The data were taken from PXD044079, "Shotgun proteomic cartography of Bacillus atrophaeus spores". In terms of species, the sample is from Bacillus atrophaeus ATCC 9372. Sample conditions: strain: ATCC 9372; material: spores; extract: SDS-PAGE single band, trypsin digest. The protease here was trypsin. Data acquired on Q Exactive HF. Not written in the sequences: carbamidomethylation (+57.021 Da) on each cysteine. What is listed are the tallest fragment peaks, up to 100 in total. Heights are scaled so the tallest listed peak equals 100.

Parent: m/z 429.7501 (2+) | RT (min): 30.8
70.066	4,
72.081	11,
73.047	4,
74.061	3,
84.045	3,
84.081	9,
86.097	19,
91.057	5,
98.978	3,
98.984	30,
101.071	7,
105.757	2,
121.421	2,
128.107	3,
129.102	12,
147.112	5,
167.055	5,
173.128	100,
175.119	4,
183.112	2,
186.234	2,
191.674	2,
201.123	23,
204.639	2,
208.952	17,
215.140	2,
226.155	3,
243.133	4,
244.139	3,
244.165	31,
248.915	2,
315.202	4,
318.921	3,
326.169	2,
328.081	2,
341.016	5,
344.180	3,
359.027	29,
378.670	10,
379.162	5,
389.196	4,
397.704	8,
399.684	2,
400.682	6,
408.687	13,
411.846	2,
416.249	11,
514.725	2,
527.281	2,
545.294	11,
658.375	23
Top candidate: TVIETAPK - 0.99
PTMs: none | Elemental formula: C38H67N9O13 | Matched intensity: 61% | Bond coverage: 6 of 7 | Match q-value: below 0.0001
Ion assignments:
- P immonium, 70.066
- V immonium, 72.081
- a1, 74.061
- E-18 immonium, 84.045
- K-17 immonium, 84.081
- L/I immonium, 86.097
- y1-18, 129.102
- y1, 147.112
- a2, 173.128
- b2-18, 183.112
- b2, 201.123
- int(IE-28), 215.140
- y2-18, 226.155
- int(IE), 243.133
- y2, 244.165
- y3, 315.202
- int(IET-18), 326.169
- int(IET), 344.180
- y4, 416.249
- y5-18, 527.281
- y5, 545.294
- y6, 658.375